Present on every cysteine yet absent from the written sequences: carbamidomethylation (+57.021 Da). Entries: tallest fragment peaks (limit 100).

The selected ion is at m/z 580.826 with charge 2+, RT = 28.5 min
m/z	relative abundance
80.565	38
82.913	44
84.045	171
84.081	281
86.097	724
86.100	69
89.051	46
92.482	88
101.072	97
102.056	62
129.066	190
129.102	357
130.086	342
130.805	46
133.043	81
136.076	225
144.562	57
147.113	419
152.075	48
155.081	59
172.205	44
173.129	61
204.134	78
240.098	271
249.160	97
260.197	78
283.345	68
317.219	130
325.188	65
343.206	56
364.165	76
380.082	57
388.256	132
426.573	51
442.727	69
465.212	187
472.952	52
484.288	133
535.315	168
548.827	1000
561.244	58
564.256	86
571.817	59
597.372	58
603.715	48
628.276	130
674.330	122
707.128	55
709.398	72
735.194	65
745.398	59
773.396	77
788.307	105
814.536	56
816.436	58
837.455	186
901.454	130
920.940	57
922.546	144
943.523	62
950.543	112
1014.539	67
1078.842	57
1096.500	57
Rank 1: M[Oxidation]REQLVAGLK
Posterior probability: 99%
Molecular formula: C49H89N15O15S; Calculated mass: 1159.6383 Da; Matched intensity: 57%; Protein's organism: Dicentrarchus labrax; Measured neutral mass: 1159.637 Da; Order not shown by the fragments: M1-Q4
Peak identities: precursor-CH4SO++ = 548.827, L/I immonium = 86.097, y1 = 147.113, y1-H2O = 129.102, y1-NH3 = 130.086, K-NH3 immonium = 84.081, b8-CH4SO = 837.455, E-H2O immonium = 84.045, y4 = 388.256, y3 = 317.219, b8 = 901.454, b5 = 674.330, b9-CH4SO = 950.543, Q immonium = 101.072, y2 = 260.197, b6 = 773.396, b6-CH4SO = 709.398, b9 = 1014.539, E immonium = 102.056, a6 = 745.398, precursor-H2O++ = 571.817, b4 = 561.244

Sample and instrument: This one is from Dicentrarchus labrax. Recorded for this sample: material: liver; time: 85 days of feeding. enzyme=trypsin. These spectra were measured on Q Exactive.